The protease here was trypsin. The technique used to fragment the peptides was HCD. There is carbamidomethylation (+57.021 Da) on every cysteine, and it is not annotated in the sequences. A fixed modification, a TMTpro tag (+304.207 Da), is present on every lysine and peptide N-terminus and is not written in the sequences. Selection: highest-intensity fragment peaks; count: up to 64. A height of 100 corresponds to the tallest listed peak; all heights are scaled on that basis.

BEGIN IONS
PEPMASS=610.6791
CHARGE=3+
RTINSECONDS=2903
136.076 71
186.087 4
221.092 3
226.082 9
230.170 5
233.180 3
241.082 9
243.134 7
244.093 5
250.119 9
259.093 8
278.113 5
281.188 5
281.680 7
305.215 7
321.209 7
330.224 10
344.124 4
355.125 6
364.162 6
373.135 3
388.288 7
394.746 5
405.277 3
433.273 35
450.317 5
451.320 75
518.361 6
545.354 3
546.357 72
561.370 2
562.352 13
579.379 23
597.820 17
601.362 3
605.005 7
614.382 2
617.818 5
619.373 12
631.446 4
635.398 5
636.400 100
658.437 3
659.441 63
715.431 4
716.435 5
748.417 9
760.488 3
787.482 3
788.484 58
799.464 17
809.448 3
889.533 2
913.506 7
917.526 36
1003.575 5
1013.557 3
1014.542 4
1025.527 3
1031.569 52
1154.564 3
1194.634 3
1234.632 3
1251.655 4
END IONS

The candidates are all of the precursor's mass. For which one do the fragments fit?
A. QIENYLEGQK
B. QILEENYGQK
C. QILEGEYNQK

B, i.e. QILEENYGQK. Matched fragment ions of the b and y series: 7 for A, 13 for B and 7 for C.

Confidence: high
Annotation: {"451.320": "y1", "579.379": "y2", "636.400": "y3", "799.464": "y4", "913.506": "y5", "433.273": "b1", "546.357": "b2", "659.441": "b3", "788.484": "b4", "917.526": "b5", "1031.569": "b6", "1194.634": "b7", "1251.655": "b8", "561.370": "y2-H2O", "562.352": "y2-NH3", "281.680": "y2-NH3++", "619.373": "y3-NH3", "1025.527": "y6-NH3", "1154.564": "y7-NH3", "1013.557": "b6-H2O", "1014.542": "b6-NH3", "1234.632": "b8-NH3", "405.277": "a1", "518.361": "a2", "631.446": "a3", "760.488": "a4", "889.533": "a5", "1003.575": "a6", "605.005": "prec-NH3+++", "186.087": "internal-GQ", "221.092": "internal-YG", "226.082": "internal-EN-H2O", "241.082": "internal-EE-H2O", "243.134": "internal-LE", "244.093": "internal-EN", "250.119": "internal-NY-CO", "259.093": "internal-EE", "278.113": "internal-NY", "355.125": "internal-EEN-H2O", "373.135": "internal-EEN", "136.076": "imm(Y)", "305.215": "tag ion"}